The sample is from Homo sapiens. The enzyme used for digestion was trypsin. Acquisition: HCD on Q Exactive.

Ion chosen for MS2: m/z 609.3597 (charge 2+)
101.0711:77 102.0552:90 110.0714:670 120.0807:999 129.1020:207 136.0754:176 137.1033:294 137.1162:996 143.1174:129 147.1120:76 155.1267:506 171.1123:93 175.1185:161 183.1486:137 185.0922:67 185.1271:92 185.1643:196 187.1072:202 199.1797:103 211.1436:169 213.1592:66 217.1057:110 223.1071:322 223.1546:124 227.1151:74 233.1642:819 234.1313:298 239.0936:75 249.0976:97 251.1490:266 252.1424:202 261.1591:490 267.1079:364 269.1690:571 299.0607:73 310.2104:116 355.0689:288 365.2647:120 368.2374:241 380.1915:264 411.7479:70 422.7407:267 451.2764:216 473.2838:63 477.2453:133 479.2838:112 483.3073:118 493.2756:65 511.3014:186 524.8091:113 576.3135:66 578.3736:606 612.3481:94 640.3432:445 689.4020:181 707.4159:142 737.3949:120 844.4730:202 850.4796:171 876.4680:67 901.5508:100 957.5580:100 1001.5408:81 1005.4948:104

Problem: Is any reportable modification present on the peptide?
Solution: Modified: yes (a heavy SILAC label on K10).

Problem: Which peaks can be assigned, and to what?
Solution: 155.13 [y1 +K[+8.0142]]; 269.17 [y2 +N]; 368.24 [y3 +V]; 578.37 [y5 +PI]; 707.42 [y6 +E]; 844.47 [y7 +H]; 422.74 [y7^2+]; 957.56 [y8 +L]; 479.28 [y8^2+]; 261.16 [b2 +FL]; 511.30 [b4 +LH]; 640.34 [b5 +E]; 737.39 [b6 +P]; 850.48 [b7 +I]; 137.12 [y1-H2O]; 252.14 [y2-NH3]; 689.40 [y6-H2O]; 233.16 [a2]; 483.31 [a4]; 612.35 [a5]; 183.15 [PI-CO internal]; 185.16 [IV-CO internal]; 211.14 [PI internal]; 213.16 [IV internal]; 223.15 [LH-CO internal]; 249.10 [HE-H2O internal]; 251.15 [LH internal]; 267.11 [HE internal]; 310.21 [PIV internal]; 380.19 [LHE internal]; 477.25 [LHEP internal]; 493.28 [LLHE internal]; 102.06 [Imm-E]; 110.07 [Imm-H]; 120.08 [Imm-F]

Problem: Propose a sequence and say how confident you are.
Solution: FLLHEPIVNK[+8.0142] (99%)

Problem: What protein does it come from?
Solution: Pescadillo homolog (PES1, O00541), residues 72 to 81.

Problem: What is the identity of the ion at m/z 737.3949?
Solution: For m/z 737.3949, the assignment is b6: the first 6 residues (FLLHEP), charge 1+.